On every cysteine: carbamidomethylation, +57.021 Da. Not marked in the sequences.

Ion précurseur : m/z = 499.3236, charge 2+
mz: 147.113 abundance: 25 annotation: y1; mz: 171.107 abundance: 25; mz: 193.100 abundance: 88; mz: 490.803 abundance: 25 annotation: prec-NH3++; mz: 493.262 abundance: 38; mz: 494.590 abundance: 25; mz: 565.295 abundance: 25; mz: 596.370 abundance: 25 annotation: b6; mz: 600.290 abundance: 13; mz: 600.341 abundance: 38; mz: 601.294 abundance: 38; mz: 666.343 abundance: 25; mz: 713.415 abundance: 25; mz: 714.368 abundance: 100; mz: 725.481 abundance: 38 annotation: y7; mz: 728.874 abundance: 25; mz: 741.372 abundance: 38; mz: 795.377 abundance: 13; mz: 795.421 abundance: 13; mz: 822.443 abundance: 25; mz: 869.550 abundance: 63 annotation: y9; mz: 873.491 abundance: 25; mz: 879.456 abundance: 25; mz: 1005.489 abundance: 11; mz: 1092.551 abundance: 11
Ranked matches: {"KGSPLLVGVK": "90%"}
PTMs: none
Theoretical neutral mass: 996.6332 Da
Intensity explained: 22%
Backbone bonds with an ion: 4 of 9

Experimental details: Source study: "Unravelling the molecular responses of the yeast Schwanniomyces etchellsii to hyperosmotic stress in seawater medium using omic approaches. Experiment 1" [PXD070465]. Recorded for this sample: organism: Schwanniomyces etchellsii; strain: CECT 11406; material: yeast cells. The digestion used trypsin. Acquisition instrument: TripleTOF 6600+.